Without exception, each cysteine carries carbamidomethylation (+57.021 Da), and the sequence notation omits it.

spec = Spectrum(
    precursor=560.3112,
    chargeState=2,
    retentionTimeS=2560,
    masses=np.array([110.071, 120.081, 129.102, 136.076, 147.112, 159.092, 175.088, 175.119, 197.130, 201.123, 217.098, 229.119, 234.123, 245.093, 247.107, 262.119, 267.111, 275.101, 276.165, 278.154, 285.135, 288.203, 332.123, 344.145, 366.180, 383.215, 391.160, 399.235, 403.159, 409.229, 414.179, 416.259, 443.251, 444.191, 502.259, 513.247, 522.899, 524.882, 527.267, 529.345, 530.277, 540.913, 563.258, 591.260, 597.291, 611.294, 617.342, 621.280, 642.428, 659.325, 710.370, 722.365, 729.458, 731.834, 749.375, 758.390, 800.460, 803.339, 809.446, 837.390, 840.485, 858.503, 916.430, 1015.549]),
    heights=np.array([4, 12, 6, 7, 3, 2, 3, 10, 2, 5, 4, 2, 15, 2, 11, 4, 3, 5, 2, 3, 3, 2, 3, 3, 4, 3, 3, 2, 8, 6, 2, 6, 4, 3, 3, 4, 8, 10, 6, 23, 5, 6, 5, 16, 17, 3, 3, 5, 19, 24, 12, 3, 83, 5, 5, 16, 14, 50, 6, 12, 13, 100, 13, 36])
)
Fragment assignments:
175.119  y1 +R
288.203  y2 +I
416.259  y3 +Q
529.345  y4 +L
642.428  y5 +L
729.458  y6 +S
858.503  y7 +E
262.119  b2 +NF
391.160  b3 +E
399.235  y3-NH3
840.485  y7-H2O
245.093  b2-NH3
234.123  a2
201.123  int. SL
443.251  int. ESLL
120.081  imm. F
Candidate: NFESLLQIR (0.99)
Modified residues: none | Precursor error: -0.5 ppm | Intensity explained: 45% | Bonds covered: 7 of 8 | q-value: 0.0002 | Residues whose order the peaks leave open: N1-F2

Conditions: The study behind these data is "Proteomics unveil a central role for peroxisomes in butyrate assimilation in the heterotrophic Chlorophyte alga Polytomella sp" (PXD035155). Taxon: Polytomella sp. SAG 198.80. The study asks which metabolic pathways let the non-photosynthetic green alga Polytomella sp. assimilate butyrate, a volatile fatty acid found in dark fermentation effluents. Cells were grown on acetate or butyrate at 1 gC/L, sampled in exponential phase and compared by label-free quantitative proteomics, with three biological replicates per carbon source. The sample: strain: SAG 198.80; material: cells; medium: HBP medium with butyrate (1 gC/L); time: exponential growth phase. Cleaved with trypsin. Instrument: Q Exactive HF.